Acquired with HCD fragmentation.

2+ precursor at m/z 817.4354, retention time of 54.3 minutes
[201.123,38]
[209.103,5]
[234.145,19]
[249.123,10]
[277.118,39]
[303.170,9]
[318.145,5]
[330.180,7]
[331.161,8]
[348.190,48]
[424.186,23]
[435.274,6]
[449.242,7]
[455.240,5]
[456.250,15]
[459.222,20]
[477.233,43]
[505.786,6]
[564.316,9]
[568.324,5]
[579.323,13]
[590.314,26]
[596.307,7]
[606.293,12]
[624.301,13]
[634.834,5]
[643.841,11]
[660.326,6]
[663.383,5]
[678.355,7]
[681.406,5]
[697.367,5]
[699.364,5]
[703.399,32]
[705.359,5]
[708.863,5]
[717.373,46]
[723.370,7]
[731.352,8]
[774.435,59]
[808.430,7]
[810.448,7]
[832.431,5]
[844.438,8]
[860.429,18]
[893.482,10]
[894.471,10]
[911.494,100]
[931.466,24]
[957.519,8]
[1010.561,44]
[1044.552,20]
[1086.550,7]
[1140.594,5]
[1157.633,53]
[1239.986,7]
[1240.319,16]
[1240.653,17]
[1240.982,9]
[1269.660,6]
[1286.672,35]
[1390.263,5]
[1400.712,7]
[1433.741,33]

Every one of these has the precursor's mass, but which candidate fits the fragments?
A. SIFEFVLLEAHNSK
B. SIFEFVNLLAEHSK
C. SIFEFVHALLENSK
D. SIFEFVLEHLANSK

SIFEFVHALLENSK (C). The matched b and y ions number 17 for A, 17 for B, 23 for C and 17 for D.

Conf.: high, 99%
Peak labels:
234.145 → y2
590.314 → y5
703.399 → y6
774.435 → y7
911.494 → y8
456.250 → y8^2
1010.561 → y9
505.786 → y9^2
1433.741 → y12
717.373 → y12^2
201.123 → b2
348.190 → b3
477.233 → b4
624.301 → b5
723.370 → b6
860.429 → b7
931.466 → b8
1044.552 → b9
1157.633 → b10
579.323 → b10^2
1286.672 → b11
643.841 → b11^2
1400.712 → b12
331.161 → y3-NH3
893.482 → y8-H2O
894.471 → y8-NH3
1140.594 → y10-NH3
708.863 → y12-NH3^2
330.180 → b3-H2O
459.222 → b4-H2O
606.293 → b5-H2O
705.359 → b6-H2O
634.834 → b11-H2O^2
449.242 → a4
596.307 → a5
832.431 → a7
808.430 → precursor-H2O^2
209.103 → int(HA)
249.123 → int(FE-CO)
277.118 → int(FE)
424.186 → int(FEF)
435.274 → int(HALL)
455.240 → int(FVHA)